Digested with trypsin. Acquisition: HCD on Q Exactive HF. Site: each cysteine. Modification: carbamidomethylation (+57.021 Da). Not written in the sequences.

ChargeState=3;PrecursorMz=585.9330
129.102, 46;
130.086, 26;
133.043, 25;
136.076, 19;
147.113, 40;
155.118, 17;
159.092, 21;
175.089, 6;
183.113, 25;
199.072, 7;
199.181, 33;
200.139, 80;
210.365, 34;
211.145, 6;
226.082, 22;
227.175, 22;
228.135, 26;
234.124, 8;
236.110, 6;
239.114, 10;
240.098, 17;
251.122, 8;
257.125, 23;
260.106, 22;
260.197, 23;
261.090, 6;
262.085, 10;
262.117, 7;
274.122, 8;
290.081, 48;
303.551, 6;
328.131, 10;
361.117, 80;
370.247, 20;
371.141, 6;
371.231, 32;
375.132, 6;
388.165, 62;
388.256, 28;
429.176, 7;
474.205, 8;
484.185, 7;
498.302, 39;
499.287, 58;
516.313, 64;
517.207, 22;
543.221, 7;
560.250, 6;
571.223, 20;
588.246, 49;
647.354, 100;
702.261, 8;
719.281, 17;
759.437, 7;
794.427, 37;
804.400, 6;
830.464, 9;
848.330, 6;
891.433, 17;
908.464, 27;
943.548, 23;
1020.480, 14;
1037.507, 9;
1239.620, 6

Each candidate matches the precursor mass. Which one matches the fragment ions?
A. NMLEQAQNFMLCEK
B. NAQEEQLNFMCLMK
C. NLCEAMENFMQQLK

NLCEAMENFMQQLK, candidate C. Tally of matched b and y ions: 1 for A, 1 for B and 14 for C.

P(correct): 0.99
Labelled peaks:
m/z 647.354: y5
m/z 361.117: CEA internal
m/z 200.139: a2
m/z 516.313: y4
m/z 388.165: b3
m/z 499.287: y4-NH3
m/z 588.246: b5
m/z 290.081: CE internal
m/z 129.102: y1-H2O
m/z 147.113: y1
m/z 498.302: y4-H2O
m/z 794.427: y6
m/z 371.231: y3-NH3
m/z 388.256: y3
m/z 908.464: y7
m/z 228.135: b2
m/z 130.086: y1-NH3
m/z 133.043: immonium C(cam)
m/z 257.125: QQ internal
m/z 260.197: y2
m/z 260.106: MQ internal
m/z 517.207: b4
m/z 571.223: b5-NH3
m/z 370.247: y3-H2O
m/z 719.281: b6
m/z 891.433: y7-NH3
m/z 1020.480: y8-NH3
m/z 262.085: CE-CO internal
m/z 1037.507: y8
m/z 274.122: LC internal
m/z 234.124: NF-CO internal
m/z 474.205: LCEA internal
m/z 702.261: b6-NH3
m/z 262.117: NF internal
m/z 848.330: b7
m/z 560.250: a5
m/z 371.141: b3-NH3
m/z 261.090: ME internal
m/z 375.132: MEN internal